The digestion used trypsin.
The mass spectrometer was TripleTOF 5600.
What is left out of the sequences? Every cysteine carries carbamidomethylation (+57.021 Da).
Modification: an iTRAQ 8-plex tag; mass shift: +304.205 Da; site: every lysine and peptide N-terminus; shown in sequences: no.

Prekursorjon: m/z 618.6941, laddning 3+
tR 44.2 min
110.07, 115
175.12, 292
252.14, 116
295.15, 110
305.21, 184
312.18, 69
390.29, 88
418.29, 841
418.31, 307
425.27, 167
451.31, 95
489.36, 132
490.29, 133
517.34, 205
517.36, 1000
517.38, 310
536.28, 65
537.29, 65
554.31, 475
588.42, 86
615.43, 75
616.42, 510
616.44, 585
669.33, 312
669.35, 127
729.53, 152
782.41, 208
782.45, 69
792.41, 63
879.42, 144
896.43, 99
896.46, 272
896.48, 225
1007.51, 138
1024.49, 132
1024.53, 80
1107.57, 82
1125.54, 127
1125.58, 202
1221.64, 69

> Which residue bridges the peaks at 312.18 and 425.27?
The observed gap, 113.09, agrees with the residue mass of leucine or isoleucine (L/I), 113.08.

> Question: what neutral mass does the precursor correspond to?
1853.060 Da, calculated as (m/z − 1.00728) × 3.

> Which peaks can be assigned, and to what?
y1 175.12
y2 312.18
y3 425.27
y4 554.31
y5 669.33
y6 782.41
y7 896.46
y8 1024.53
y9 1125.58
y11++ 669.35
b1 418.29
b2 517.36
b3 616.44
b4 729.53
y2-NH3 295.15
y4-H2O 536.28
y4-NH3 537.29
y7-NH3 879.42
y9-H2O 1107.57
y10-NH3 1221.64
a1 390.29
a2 489.36
imm H 110.07

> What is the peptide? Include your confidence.
LVVITQNIDELHR [confident, 99%]

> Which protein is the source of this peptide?
NAD-dependent protein deacylase sirtuin-5, mitochondrial (SIRT5, A0ABI7Y312), residues 135 to 147.

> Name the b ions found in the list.
b1, b2, b3 and b4.

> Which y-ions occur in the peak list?
y1, y2, y3, y4, y5, y6, y7, y8, y9 and y11.

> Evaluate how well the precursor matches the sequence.
Error in ppm: -3.9 (calculated m/z 618.6965).